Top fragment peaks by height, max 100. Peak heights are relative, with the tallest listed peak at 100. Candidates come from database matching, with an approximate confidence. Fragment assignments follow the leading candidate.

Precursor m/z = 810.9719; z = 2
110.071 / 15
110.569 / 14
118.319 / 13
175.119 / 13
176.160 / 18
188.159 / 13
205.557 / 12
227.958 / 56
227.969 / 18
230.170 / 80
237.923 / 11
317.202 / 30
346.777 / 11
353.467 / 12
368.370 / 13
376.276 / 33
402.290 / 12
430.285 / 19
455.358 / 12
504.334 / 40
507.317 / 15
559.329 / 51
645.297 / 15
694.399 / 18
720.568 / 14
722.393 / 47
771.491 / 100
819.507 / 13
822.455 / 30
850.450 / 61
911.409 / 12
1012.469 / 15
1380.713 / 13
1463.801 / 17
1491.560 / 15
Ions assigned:
y_1 +K[TMT6plex]	376.276
y_3 +GA	504.334
y_6 +PGL	771.491
b_1 +[TMT6plex]-S	317.202
b_2 +I	430.285
b_3 +E	559.329
b_4 +Y	722.393
b_5 +Q	850.450
a_2	402.290
a_4	694.399
a_5	822.455
whole tag	230.170
Rank 1: [TMT6plex]-SIEYQPGLGAK[TMT6plex]
Chance of being right: 0.99
Mods: a TMT 6/10/11-plex tag on the N-terminus and a TMT 6/10/11-plex tag on K11
Molecular formula: C68[13C]8H123N15[15N]2O21
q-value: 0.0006

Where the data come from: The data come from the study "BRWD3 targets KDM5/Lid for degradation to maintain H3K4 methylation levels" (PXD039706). The analysed material came from Drosophila melanogaster. Conditions of this sample: material: embryos; time: 18-24 h after egg laying; extract: anti-HA immunoprecipitation; mixed conditions: BRWD3-HA IP and Oregon-R control IP, 3 replicates each. Proteins were cut into peptides with trypsin. The instrument in this experiment was Orbitrap Fusion; ions were fragmented by HCD.